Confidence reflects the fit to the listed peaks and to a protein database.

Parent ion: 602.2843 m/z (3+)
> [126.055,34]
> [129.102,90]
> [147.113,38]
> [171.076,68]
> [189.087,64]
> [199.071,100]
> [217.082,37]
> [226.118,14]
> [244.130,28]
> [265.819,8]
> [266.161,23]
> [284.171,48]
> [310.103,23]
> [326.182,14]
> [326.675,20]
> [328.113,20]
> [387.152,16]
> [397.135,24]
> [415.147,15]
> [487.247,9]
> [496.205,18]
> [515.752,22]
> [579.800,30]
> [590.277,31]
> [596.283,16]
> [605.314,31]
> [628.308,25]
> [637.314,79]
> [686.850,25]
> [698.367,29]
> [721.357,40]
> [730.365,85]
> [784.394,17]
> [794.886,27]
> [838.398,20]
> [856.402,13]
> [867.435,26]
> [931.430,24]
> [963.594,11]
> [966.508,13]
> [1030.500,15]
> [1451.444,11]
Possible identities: {"ESESVDKVM[+15.9949]DQKEHK": "confident"}
PTMs: oxidation on M9
Calculated monoisotopic mass: 1803.8309 Da
Precursor error: +0.1 ppm
Share of listed intensity explained: 79%
Bond coverage: 11 of 14
Protein: Heterogeneous nuclear ribonucleoprotein D0 (HNRNPD, Q14103)
Position in protein: 147-161
Protein's organism: Homo sapiens
Order taken from the database: D10-E13
Marked peaks: {"199.071": "b2-H2O", "129.102": "y1-H2O", "730.365": "y12++", "637.314": "y10++", "189.087": "a2", "284.171": "y2", "721.357": "y12-H2O++", "147.113": "y1", "217.082": "b2", "605.314": "y10-CH4SO++", "579.800": "y9++", "698.367": "y12-CH4SO++", "244.130": "internal DK", "794.886": "y13++", "867.435": "y7-CH4SO", "628.308": "y10-H2O++", "686.850": "y11++", "931.430": "y7", "266.161": "y2-H2O", "515.752": "y8++", "326.675": "y5-NH3++", "328.113": "b3-H2O", "838.398": "y14++", "784.394": "y6", "596.283": "precursor-H2O+++", "415.147": "b4-H2O", "1030.500": "y8", "326.182": "y5-H2O++", "856.402": "b8-H2O", "487.247": "y12+++"}

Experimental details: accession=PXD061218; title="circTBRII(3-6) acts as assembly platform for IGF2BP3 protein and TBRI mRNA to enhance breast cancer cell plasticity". The material is from Homo sapiens. The sample: strain: MDA-MB-231; material: cell lysate; extract: RNA pull-down with biotinylated antisense probe, on-bead tryptic digest. Digestion protease: trypsin. MS instrument: Orbitrap Exploris 480 | fragmentation: HCD.